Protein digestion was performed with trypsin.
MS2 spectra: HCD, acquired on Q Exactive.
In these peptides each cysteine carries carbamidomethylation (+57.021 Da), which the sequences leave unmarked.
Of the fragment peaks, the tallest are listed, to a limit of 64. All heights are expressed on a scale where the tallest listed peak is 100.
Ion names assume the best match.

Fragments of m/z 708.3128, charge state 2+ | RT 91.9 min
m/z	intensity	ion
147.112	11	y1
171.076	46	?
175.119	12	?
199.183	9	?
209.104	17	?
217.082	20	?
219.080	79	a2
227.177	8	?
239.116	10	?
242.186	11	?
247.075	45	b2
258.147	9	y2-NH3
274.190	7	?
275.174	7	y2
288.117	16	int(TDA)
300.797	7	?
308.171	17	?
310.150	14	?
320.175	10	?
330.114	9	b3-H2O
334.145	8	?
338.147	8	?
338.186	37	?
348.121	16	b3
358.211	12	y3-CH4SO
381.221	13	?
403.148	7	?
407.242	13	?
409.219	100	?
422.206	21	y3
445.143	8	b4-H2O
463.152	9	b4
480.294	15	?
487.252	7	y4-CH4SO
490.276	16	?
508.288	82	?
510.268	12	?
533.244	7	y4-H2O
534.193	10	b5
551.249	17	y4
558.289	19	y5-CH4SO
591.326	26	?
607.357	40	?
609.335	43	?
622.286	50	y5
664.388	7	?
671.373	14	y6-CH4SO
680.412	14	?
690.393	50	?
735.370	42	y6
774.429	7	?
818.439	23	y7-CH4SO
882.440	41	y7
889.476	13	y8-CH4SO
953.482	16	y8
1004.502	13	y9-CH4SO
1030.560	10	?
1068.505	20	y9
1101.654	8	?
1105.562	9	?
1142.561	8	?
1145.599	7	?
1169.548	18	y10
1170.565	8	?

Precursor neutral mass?
The neutral mass is 1414.611 Da, from (m/z − 1.00728) × 2.

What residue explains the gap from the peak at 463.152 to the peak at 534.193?
The interval measures 71.041 and matches alanine (A), residue mass 71.037.

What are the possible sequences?
DMTDAFLAEM(+15.99)QK, probability 99%